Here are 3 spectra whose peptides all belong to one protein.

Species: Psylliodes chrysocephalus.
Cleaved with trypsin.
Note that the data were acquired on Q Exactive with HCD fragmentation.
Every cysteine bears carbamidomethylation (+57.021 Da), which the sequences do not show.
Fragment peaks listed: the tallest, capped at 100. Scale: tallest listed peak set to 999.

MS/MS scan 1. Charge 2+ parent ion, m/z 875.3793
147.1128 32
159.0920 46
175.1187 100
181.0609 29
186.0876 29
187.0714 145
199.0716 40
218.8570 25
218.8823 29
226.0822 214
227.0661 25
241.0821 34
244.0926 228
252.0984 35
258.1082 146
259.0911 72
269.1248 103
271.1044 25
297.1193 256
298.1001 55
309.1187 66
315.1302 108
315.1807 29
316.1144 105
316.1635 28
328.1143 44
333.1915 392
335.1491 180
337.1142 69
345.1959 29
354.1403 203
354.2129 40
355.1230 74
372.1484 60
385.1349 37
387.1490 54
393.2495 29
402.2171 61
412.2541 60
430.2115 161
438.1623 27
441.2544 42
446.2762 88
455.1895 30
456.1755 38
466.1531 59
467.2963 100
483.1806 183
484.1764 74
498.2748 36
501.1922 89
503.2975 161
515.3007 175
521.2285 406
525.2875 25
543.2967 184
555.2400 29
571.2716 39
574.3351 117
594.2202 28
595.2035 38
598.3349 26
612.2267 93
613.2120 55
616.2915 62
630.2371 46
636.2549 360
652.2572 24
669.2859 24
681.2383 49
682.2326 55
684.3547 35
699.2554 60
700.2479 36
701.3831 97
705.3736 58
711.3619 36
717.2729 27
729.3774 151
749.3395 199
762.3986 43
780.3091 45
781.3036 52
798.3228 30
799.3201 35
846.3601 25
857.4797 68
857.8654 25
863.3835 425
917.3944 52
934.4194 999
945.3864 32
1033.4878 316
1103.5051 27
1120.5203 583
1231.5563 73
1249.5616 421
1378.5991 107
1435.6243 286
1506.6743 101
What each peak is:
- 175.1187: y1 +R
- 335.1491: y2 +C
- 521.2285: y3 +W
- 636.2549: y4 +D
- 749.3395: y5 +L
- 863.3835: y6 +N
- 934.4194: y7 +A
- 1033.4878: y8 +V
- 1120.5203: y9 +S
- 1249.5616: y10 +E
- 1378.5991: y11 +E
- 1435.6243: y12 +G
- 1506.6743: y13 +A
- 244.0926: b2 +EN
- 315.1302: b3 +A
- 372.1484: b4 +G
- 501.1922: b5 +E
- 630.2371: b6 +E
- 717.2729: b7 +S
- 846.3601: y6-NH3
- 917.3944: y7-NH3
- 1231.5563: y10-H2O
- 226.0822: b2-H2O
- 227.0661: b2-NH3
- 297.1193: b3-H2O
- 298.1001: b3-NH3
- 354.1403: b4-H2O
- 355.1230: b4-NH3
- 483.1806: b5-H2O
- 612.2267: b6-H2O
- 613.2120: b6-NH3
- 699.2554: b7-H2O
- 700.2479: b7-NH3
- 798.3228: b8-H2O
- 186.0876: int. NA
- 187.0714: int. GE
- 241.0821: int. EE-H2O
- 258.1082: int. AGE
- 259.0911: int. EE
- 316.1144: int. GEE
- 387.1490: int. AGEE
- 159.0920: imm W
Best candidate: ENAGEESVANLDWCR
Confidence: firm

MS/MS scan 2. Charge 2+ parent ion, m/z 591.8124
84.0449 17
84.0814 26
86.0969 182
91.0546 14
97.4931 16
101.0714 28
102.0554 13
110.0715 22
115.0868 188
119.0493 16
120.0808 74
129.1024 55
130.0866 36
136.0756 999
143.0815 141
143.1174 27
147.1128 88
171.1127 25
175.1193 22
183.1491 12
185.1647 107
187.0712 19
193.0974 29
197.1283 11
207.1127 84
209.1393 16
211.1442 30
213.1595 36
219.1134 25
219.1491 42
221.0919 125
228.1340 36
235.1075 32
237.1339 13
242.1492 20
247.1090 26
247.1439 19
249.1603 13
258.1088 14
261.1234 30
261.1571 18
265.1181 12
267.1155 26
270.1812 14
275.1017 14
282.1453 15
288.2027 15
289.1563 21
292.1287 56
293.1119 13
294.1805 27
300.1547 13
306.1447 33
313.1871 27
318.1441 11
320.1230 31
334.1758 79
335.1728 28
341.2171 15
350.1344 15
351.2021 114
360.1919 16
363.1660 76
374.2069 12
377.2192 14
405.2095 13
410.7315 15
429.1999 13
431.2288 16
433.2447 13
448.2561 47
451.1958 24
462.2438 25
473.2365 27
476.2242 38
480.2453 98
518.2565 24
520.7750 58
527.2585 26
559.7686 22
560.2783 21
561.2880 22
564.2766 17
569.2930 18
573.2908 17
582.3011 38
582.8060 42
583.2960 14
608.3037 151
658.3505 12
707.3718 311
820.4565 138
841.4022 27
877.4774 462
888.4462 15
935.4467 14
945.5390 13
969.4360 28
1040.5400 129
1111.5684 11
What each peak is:
- 147.1128: y1 +K
- 294.1805: y2 +F
- 351.2021: y3 +G
- 480.2453: y4 +E
- 608.3037: y5 +Q
- 707.3718: y6 +V
- 820.4565: y7 +L
- 410.7315: y7 2+
- 877.4774: y8 +G
- 1040.5400: y9 +Y
- 520.7750: y9 2+
- 1111.5684: y10 +A
- 143.0815: b2 +AA
- 306.1447: b3 +Y
- 363.1660: b4 +G
- 129.1024: y1-H2O
- 130.0866: y1-NH3
- 334.1758: y3-NH3
- 115.0868: a2
- 335.1728: a4
- 582.8060: parent-H2O 2+
- 583.2960: parent-NH3 2+
- 143.1174: int. GL-CO
- 171.1127: int. GL
- 185.1647: int. LV-CO
- 187.0712: int. EG
- 193.0974: int. YG-CO
- 207.1127: int. AY-CO
- 213.1595: int. LV
- 221.0919: int. YG
- 228.1340: int. VQ
- 235.1075: int. AY
- 258.1088: int. QE
- 270.1812: int. GLV
- 292.1287: int. AYG
- 341.2171: int. LVQ
- 433.2447: int. YGLV
- 84.0449: imm E-H2O
- 84.0814: imm K-NH3
- 86.0969: imm L/I
- 101.0714: imm Q
- 102.0554: imm E
- 120.0808: imm F
- 136.0756: imm Y
Best candidate: AAYGLVQEGFK
Confidence: firm

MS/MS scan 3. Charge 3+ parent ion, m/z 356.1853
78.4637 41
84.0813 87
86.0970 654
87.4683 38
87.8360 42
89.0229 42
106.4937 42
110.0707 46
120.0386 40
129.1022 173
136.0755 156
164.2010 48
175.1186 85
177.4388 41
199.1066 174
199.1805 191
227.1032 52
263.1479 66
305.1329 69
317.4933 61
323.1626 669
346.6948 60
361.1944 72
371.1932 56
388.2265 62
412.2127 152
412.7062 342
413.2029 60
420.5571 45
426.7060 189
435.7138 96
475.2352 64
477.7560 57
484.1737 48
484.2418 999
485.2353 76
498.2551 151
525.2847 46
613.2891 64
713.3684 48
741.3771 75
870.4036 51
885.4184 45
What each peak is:
- 175.1186: y1 +R
- 361.1944: y2 +W
- 498.2551: y3 +H
- 613.2891: y4 +D
- 741.3771: y5 +K
- 371.1932: y5 2+
- 435.7138: y6 2+ +E
- 484.2418: y7 2+ +P
- 323.1626: y7 3+
- 426.7060: y6-H2O 2+
- 475.2352: y7-H2O 2+
- 84.0813: imm K-NH3
- 110.0707: imm H
Best candidate: VPEKDHWR
Confidence: firm

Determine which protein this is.
Succinate dehydrogenase [ubiquinone] flavoprotein subunit, mitochondrial (PSYICH_LOCUS6849, A0A9P0CTY8).

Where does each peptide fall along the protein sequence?
AAYGLVQEGFK (74-84), ENAGEESVANLDWCR (484-498), VPEKDHWR (614-621).

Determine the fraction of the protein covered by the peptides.
They cover 5% of the protein, 34 of its 662 residues.